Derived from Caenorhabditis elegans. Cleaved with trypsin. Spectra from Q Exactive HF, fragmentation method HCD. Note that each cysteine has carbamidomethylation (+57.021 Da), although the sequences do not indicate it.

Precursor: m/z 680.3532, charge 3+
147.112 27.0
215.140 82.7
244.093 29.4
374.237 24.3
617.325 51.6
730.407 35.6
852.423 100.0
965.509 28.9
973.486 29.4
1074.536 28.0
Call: KHTDAVAELTDQLDQLNK 90%
Monoisotopic mass: 2038.0331 Da; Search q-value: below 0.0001; Species: Caenorhabditis elegans; Measured neutral mass: 2038.038 Da; Residues whose order the peaks leave open: K1-E8, D11-Q12, D14-Q15, L16-N17
Identified fragments:
m/z 147.11: y1
m/z 374.24: y3
m/z 617.33: y5
m/z 730.41: y6
m/z 973.49: y8
m/z 1074.54: y9
m/z 852.42: b8
m/z 965.51: b9
m/z 215.14: int. LT
m/z 244.09: int. DQ